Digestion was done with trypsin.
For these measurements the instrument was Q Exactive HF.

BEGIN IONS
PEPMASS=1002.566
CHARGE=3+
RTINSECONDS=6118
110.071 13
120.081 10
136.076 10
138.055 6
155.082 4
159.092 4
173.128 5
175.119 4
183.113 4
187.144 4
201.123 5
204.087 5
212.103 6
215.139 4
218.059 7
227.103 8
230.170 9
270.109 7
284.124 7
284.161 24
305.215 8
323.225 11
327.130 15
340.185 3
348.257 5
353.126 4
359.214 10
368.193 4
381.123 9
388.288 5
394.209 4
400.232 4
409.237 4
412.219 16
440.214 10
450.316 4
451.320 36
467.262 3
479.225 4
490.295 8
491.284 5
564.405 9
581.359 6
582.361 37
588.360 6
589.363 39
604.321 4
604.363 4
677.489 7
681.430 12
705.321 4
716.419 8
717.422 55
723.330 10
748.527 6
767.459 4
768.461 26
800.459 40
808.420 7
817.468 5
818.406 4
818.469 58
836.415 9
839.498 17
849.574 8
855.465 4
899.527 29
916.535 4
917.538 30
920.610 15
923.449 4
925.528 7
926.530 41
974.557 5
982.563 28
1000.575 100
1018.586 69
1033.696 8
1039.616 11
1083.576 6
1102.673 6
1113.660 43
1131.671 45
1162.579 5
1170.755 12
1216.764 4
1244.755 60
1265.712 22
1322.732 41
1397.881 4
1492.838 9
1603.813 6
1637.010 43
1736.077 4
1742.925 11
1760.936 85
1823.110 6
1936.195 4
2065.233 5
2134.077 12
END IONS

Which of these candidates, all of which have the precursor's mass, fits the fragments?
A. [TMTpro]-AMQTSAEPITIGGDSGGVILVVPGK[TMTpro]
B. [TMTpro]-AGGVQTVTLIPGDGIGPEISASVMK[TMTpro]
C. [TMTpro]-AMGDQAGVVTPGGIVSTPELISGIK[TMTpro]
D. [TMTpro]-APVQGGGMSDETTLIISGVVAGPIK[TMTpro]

Select B ([TMTpro]-AGGVQTVTLIPGDGIGPEISASVMK[TMTpro]). The counts of b and y ions that match are 1 for A, 18 for B, 2 for C and 2 for D.

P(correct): 0.99
Labelled peaks: [(155.082, "PG internal"), (173.128, "TV-CO internal"), (183.113, "TV-H2O internal"), (187.144, "TL-CO internal"), (201.123, "TV internal"), (215.139, "TL internal"), (227.103, "PE internal"), (270.109, "PGD internal"), (284.124, "GPE internal"), (305.215, "intact tag"), (327.130, "PGDG internal"), (340.185, "PEI internal"), (348.257, "a1"), (440.214, "PGDGI internal"), (451.320, "y1"), (490.295, "b3"), (582.361, "y2"), (589.363, "b4"), (681.430, "y3"), (717.422, "b5"), (768.461, "y4"), (800.459, "b6-H2O"), (818.469, "b6"), (839.498, "y5"), (899.527, "b7-H2O"), (917.538, "b7"), (926.530, "y6"), (1000.575, "b8-H2O"), (1018.586, "b8"), (1039.616, "y7"), (1113.660, "b9-H2O"), (1131.671, "b9"), (1216.764, "a10"), (1244.755, "b10"), (1265.712, "y9"), (1322.732, "y10"), (1492.838, "y12")]